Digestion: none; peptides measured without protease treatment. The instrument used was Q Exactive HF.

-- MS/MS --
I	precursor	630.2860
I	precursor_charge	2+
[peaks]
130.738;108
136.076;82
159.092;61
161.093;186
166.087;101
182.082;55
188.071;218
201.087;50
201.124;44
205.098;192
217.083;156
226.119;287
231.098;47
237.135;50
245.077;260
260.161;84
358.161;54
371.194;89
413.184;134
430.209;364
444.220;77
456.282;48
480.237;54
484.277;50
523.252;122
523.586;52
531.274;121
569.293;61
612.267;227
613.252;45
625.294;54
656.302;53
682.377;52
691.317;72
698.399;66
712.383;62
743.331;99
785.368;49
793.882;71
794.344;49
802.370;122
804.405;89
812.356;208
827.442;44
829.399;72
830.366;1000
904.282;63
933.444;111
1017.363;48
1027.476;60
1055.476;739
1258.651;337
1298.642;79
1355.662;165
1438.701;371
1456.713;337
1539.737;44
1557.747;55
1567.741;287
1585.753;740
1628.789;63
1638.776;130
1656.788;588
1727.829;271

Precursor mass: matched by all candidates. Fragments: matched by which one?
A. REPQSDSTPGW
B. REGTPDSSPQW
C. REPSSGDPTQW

The peptide is REGTPDSSPQW (B).

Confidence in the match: secure
Peak labels: 830.366 b8, 1055.476 b10, 430.209 y3, 612.267 int(PDSSPQ), 812.356 b8-H2O, 205.098 y1, 413.184 y3-NH3, 802.370 a8, 743.331 b7, 444.220 b4, 159.092 imm(W), 1027.476 a10, 656.302 b6